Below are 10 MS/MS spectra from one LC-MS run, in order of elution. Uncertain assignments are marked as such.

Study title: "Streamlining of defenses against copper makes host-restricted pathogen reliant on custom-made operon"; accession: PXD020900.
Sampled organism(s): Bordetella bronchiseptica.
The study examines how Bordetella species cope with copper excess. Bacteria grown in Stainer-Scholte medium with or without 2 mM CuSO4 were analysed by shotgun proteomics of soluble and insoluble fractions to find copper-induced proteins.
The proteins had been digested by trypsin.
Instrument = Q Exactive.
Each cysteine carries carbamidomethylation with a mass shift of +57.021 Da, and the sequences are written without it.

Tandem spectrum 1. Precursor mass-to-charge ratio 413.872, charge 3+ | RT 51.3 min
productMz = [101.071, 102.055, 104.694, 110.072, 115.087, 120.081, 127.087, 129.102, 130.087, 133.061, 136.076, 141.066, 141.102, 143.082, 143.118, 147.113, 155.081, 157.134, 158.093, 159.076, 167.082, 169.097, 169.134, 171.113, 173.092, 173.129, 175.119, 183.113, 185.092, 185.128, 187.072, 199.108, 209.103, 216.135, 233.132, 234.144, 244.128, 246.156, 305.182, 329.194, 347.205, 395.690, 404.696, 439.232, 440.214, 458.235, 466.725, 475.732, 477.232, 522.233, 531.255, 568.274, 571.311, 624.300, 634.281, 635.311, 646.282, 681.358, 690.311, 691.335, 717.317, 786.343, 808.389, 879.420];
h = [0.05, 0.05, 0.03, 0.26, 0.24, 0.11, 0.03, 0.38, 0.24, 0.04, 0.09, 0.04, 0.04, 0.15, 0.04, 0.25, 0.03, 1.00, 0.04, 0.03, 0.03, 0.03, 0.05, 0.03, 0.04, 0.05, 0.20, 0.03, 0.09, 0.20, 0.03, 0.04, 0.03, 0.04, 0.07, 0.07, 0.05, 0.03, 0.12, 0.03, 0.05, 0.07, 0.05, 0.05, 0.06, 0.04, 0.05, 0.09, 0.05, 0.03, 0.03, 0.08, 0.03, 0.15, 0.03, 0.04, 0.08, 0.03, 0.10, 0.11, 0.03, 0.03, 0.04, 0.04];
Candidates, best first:
1. AANEFGVTATMK: 0.60
2. something unlisted: 0.40
Fragment assignments:
ion	m/z
imm(E)	102.055
a2	115.087
imm(F)	120.081
y1-H2O	129.102
y1-NH3	130.087
b2	143.082
y1	147.113

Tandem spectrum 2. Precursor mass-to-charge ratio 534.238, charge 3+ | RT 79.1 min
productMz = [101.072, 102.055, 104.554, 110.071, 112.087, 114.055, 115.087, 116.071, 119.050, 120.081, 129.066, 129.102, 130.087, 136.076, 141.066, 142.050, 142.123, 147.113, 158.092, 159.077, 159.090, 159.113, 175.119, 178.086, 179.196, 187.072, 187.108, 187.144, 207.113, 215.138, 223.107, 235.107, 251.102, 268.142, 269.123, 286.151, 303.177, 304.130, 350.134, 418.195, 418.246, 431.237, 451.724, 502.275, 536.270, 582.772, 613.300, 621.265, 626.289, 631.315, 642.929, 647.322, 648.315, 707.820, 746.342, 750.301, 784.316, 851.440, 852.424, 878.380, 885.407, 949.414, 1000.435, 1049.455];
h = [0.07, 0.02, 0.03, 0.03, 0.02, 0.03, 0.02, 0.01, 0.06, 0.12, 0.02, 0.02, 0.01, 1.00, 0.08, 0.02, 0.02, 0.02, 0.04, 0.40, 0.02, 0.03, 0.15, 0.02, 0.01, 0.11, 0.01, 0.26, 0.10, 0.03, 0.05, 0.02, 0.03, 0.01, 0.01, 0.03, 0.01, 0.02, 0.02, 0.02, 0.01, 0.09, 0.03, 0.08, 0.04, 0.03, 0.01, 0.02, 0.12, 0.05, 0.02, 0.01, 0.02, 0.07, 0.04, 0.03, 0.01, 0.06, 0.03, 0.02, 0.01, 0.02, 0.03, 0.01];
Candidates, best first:
1. DAYSFDRDEAGAQR: 0.99
Mods: none | Backbone bonds with an ion: 10 of 13
Fragment assignments:
ion	m/z
imm(Q)	101.072
imm(E)	102.055
imm(R-NH3)	112.087
imm(F)	120.081
internal-AG	129.066
imm(Y)	136.076
y1-NH3	158.092
a2	159.077
y1	175.119
b2	187.072
internal-AY-CO	207.113
internal-YS-CO	223.107
internal-AY	235.107
internal-YS	251.102
y2-NH3	286.151
y2	303.177
b3	350.134
y4	431.237
y8++	451.724
y5	502.275
y10++	582.772
y6-H2O	613.300
y11++	626.289
y6	631.315
y12++	707.820
y7	746.342
y8-NH3	885.407
y9-NH3	1000.435

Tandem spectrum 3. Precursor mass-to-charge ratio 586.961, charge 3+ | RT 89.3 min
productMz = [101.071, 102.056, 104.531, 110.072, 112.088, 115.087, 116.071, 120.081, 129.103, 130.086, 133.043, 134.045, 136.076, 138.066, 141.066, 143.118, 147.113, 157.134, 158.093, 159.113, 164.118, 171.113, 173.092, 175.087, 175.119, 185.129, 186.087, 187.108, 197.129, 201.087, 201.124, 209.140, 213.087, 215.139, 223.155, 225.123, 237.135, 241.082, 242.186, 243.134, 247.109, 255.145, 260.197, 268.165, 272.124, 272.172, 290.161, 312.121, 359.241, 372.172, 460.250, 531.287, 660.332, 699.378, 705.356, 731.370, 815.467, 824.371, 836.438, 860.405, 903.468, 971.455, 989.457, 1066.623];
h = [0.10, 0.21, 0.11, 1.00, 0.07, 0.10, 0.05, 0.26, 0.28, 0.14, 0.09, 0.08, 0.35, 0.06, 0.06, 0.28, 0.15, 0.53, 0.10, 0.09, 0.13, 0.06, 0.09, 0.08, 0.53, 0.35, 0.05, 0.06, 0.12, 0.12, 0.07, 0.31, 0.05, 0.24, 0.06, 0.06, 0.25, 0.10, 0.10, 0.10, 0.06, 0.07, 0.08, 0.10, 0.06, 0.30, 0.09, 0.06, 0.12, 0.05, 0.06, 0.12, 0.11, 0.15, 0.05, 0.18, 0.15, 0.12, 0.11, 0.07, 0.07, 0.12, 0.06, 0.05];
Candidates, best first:
1. HVAACDVAVHIGGAEPR: 0.90
Mods: only the fixed ones | Backbone bonds with an ion: 6 of 16
Fragment assignments:
ion	m/z
imm(E)	102.056
imm(H)	110.072
imm(R-NH3)	112.088
imm(C(cam))	133.043
y1-NH3	158.093
y1	175.119
internal-GGA	186.087
a2	209.140
b2	237.135
y2-NH3	255.145
y2	272.172
b3-H2O	290.161
y7	699.378
b8	824.371
y8	836.438

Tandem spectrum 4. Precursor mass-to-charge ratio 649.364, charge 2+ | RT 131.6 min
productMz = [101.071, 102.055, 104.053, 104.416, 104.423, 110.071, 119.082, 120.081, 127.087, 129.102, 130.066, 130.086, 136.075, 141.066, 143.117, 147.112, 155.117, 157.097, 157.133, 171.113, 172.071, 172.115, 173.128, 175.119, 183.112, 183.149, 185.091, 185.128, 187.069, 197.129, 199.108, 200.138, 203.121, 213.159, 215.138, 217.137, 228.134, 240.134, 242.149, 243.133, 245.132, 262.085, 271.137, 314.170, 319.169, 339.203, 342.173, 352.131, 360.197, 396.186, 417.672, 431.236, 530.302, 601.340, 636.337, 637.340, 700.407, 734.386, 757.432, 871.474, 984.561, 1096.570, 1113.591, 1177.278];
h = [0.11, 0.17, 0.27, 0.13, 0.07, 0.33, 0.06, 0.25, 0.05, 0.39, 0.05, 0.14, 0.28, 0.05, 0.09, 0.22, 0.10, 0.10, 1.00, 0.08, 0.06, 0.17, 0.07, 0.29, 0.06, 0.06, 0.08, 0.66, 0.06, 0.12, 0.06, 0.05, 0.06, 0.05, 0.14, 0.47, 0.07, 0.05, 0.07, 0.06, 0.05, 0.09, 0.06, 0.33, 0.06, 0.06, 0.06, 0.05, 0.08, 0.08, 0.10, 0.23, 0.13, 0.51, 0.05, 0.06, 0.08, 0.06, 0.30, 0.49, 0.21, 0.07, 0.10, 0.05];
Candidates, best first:
1. AIELNGVAVAANR: 0.99
Mods: none | Backbone bonds with an ion: 10 of 12
Fragment assignments:
ion	m/z
imm(E)	102.055
internal-GV-CO	129.102
internal-VA-CO	143.117
internal-GV	157.097
a2	157.133
internal-VA	171.113
internal-NG	172.071
y1	175.119
b2	185.128
internal-LN-CO	200.138
internal-IE-CO	215.138
internal-LN	228.134
internal-AVA	242.149
internal-IE	243.133
internal-NGV	271.137
b3	314.170
y3	360.197
y4	431.236
y5	530.302
y6	601.340
y7	700.407
y8	757.432
y9	871.474
y10	984.561
y11-NH3	1096.570
y11	1113.591

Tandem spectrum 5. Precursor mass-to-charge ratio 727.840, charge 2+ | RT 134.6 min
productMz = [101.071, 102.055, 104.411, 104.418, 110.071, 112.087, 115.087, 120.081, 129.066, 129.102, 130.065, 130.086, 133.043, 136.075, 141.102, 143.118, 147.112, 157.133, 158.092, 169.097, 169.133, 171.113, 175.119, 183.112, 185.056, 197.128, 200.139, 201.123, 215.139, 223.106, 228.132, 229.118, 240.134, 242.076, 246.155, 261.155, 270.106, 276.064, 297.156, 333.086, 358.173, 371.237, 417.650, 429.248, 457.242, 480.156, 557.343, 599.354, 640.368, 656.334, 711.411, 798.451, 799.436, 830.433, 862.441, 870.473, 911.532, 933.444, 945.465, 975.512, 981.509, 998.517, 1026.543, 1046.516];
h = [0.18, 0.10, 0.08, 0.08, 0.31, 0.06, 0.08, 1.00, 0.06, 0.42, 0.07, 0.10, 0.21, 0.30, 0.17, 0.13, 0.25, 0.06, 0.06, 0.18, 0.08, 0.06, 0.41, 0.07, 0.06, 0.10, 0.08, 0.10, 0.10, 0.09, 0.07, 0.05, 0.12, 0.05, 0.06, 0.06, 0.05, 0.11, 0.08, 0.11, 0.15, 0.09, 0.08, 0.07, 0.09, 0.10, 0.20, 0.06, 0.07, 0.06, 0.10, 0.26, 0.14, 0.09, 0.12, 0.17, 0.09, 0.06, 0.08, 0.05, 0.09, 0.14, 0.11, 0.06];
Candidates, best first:
1. FGCDLSAM(+15.99)PTLAR: 0.90
Mods: oxidation on M8 | Backbone bonds with an ion: 5 of 12
Fragment assignments:
ion	m/z
imm(R-NH3)	112.087
imm(F)	120.081
imm(C(cam))	133.043
y1-NH3	158.092
y1	175.119
y2	246.155
internal-GCD	333.086
b4	480.156
y5	557.343
y7-CH4SO	711.411
y8-CH4SO	798.451
y8	862.441
y9-CH4SO	911.532
y9	975.512

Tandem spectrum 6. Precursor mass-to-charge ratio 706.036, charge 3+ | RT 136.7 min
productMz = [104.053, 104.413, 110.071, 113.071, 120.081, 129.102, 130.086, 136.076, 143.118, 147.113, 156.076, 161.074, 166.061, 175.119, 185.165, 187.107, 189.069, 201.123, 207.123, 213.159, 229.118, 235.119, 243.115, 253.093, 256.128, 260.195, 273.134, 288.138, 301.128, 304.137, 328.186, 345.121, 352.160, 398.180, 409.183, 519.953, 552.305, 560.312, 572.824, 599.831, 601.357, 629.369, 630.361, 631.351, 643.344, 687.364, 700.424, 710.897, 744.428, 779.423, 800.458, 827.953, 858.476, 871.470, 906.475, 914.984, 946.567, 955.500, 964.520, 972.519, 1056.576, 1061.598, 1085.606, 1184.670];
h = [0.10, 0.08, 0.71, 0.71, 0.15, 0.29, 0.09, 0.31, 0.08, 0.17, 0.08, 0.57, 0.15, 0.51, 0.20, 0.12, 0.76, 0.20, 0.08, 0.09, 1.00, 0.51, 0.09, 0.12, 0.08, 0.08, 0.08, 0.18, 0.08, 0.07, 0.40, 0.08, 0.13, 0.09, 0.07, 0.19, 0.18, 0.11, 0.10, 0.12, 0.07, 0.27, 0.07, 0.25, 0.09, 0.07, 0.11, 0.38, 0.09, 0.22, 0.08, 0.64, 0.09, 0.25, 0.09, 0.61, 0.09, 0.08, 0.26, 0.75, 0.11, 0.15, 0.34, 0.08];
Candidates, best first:
1. GMVSSPHYLASGSGLEVLRR: 0.90
Mods: none | Backbone bonds with an ion: 9 of 19
Fragment assignments:
ion	m/z
imm(M)	104.053
imm(H)	110.071
imm(Y)	136.076
a2	161.074
y1	175.119
internal-VL-CO	185.165
internal-VS	187.107
b2	189.069
internal-PH-CO	207.123
internal-VL	213.159
internal-PH	235.119
internal-HY-CO	273.134
b3	288.138
internal-HY	301.128
internal-PHY	398.180
internal-SSPH	409.183
y11++	572.824
y12++	629.369
y13++	710.897
y14++	779.423
y15++	827.953
y16++	871.470
y17-NH3++	906.475
y17++	914.984
y18++	964.520
y10-NH3	1056.576
Likely interfering peptide: VEVIGGNIATAAAAR [z=2] - b2 229.118, b3 328.186, y6 560.312, y7 631.351, y9 858.476, y11 972.519, y12 1085.606, y13 1184.670

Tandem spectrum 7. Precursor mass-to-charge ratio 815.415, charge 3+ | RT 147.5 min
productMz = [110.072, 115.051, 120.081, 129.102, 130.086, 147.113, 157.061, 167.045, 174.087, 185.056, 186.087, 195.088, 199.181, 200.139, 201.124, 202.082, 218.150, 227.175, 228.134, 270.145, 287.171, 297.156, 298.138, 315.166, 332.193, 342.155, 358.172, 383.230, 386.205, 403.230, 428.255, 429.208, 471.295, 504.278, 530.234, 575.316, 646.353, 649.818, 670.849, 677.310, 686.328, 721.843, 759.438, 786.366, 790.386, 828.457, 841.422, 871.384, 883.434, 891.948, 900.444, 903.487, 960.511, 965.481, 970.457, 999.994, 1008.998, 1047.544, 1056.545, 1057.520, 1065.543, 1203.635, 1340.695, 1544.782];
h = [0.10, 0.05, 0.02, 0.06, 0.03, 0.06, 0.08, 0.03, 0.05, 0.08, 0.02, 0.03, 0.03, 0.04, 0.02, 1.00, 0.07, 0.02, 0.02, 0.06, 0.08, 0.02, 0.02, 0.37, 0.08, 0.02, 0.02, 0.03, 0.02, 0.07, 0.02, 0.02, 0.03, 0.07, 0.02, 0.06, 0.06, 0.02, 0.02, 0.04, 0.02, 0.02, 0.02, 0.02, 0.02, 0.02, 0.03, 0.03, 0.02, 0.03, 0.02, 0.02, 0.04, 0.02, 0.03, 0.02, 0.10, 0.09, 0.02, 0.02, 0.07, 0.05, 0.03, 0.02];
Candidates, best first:
1. SNIISFTHGFHGVSGGSLAATANAK: 0.99
Mods: none | Backbone bonds with an ion: 21 of 24
Fragment assignments:
ion	m/z
imm(H)	110.072
internal-GG	115.051
imm(F)	120.081
y1-H2O	129.102
y1-NH3	130.086
y1	147.113
a2	174.087
b2-NH3	185.056
internal-AN	186.087
internal-HG	195.088
internal-II-CO	199.181
y2-H2O	200.139
y2-NH3	201.124
b2	202.082
y2	218.150
internal-II	227.175
internal-NI	228.134
a3	287.171
b3-H2O	297.156
b3-NH3	298.138
b3	315.166
y3	332.193
internal-HGF	342.155
internal-ATAN	358.172
y4-NH3	386.205
y4	403.230
b4	428.255
y5	504.278
y6	575.316
y7	646.353
b12++	649.818
y15++	670.849
y8	759.438
y9-H2O	828.457
y18++	841.422
b8-NH3	883.434
y19++	891.948
y10	903.487
y11	960.511
y20++	965.481
y21-H2O++	999.994
y21++	1008.998
y12	1047.544
y22-H2O++	1056.545
y22++	1065.543
y14	1203.635
y15	1340.695
y17	1544.782

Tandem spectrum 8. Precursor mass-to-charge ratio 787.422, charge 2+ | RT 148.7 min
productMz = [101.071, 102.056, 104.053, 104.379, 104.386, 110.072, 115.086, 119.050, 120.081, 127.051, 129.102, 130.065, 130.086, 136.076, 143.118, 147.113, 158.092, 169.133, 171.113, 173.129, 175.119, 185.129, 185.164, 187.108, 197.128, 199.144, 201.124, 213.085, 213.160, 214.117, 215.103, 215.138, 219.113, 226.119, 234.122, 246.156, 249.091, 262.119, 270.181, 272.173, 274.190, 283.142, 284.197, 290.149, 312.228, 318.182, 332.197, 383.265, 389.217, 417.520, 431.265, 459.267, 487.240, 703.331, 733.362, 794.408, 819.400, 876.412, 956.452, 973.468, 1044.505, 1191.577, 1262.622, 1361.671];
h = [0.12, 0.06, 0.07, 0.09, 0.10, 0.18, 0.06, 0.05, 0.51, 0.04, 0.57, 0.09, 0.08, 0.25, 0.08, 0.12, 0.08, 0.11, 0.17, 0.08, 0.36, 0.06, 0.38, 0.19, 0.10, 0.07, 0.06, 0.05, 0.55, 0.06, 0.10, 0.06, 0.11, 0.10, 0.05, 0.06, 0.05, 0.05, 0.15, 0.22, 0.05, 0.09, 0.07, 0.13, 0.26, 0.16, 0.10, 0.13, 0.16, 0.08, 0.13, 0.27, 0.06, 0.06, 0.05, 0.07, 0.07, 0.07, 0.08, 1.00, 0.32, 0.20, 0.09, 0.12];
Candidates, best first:
1. IVVAFAPGSGTDNVAR: 0.99
Mods: none | Backbone bonds with an ion: 10 of 15
Fragment assignments:
ion	m/z
imm(F)	120.081
internal-VA-CO	143.118
y1-NH3	158.092
internal-VA	171.113
y1	175.119
a2	185.164
internal-VV	199.144
b2	213.160
internal-NV	214.117
internal-AF	219.113
internal-APG	226.119
y2	246.156
internal-VVA	270.181
internal-AFA	290.149
b3	312.228
internal-VAF	318.182
b4	383.265
internal-VAFA	389.217
y4	459.267
y10++	487.240
y8	819.400
y9	876.412
y10-NH3	956.452
y10	973.468
y11	1044.505
y12	1191.577
y13	1262.622
y14	1361.671

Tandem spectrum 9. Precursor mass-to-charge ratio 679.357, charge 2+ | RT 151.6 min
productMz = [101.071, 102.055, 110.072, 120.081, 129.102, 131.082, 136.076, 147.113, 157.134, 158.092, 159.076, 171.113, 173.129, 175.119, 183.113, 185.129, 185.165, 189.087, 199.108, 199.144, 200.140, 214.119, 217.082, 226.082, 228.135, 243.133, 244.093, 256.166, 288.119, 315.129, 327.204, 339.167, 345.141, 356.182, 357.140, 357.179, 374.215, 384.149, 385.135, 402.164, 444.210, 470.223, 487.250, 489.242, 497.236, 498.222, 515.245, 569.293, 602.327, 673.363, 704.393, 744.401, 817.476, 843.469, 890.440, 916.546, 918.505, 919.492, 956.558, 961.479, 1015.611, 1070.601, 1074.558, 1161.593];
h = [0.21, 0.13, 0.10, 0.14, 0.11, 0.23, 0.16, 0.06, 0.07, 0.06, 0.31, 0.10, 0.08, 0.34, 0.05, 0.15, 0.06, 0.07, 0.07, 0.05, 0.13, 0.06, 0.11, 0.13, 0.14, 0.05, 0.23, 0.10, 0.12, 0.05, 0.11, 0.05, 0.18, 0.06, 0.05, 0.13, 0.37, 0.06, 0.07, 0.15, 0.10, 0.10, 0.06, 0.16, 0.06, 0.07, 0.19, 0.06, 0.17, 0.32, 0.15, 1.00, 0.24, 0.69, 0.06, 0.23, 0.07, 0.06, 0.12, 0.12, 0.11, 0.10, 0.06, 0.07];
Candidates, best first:
1. SAENLVAAIDQAR: 0.99
Mods: none | Backbone bonds with an ion: 10 of 12
Fragment assignments:
ion	m/z
imm(Q)	101.071
imm(E)	102.055
a2	131.082
internal-AI-CO	157.134
y1-NH3	158.092
b2	159.076
internal-VA	171.113
y1	175.119
internal-AI	185.129
internal-NL-CO	200.140
internal-EN-H2O	226.082
internal-NL	228.135
internal-EN	244.093
internal-AAI	256.166
b3	288.119
internal-AEN	315.129
internal-NLV	327.204
internal-ENL-H2O	339.167
internal-ENL	357.179
y3	374.215
b4-H2O	384.149
b4-NH3	385.135
b4	402.164
a5	487.250
y4	489.242
b5-H2O	497.236
b5-NH3	498.222
b5	515.245
y5	602.327
y6	673.363
y7	744.401
y8	843.469
y9	956.558
y10	1070.601
Likely interfering peptide: TPSLAECIALER [z=2] - b2 199.108, y7 890.440, y8 961.479, y9 1074.558, y10 1161.593

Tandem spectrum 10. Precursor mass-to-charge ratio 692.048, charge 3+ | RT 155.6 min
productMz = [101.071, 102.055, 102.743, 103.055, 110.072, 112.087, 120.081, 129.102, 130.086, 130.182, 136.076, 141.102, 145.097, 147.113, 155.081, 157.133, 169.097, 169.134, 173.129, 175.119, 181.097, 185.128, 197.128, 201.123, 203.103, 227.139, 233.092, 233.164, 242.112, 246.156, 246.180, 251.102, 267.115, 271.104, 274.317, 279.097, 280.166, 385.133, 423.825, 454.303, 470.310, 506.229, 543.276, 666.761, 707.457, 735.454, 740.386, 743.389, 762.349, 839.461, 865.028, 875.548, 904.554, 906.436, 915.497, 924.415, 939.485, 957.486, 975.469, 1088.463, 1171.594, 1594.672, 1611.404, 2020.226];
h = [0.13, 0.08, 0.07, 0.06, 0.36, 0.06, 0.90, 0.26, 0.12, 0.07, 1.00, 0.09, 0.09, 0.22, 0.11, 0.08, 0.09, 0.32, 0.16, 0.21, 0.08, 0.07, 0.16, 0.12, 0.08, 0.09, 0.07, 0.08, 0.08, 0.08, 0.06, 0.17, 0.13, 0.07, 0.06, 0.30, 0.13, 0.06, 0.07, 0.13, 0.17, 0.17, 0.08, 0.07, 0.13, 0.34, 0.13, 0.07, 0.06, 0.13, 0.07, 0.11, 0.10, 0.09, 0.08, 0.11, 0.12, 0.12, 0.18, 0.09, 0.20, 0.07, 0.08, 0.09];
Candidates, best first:
1. RITVPPAPAPVTDAEIAEAR: 0.90
Mods: none | Backbone bonds with an ion: 7 of 19
Fragment assignments:
ion	m/z
imm(E)	102.055
imm(R-NH3)	112.087
y1	175.119
y2	246.156
y5++	280.166
b4	470.310
a7	707.457
b7	735.454
y9	975.469
y11	1171.594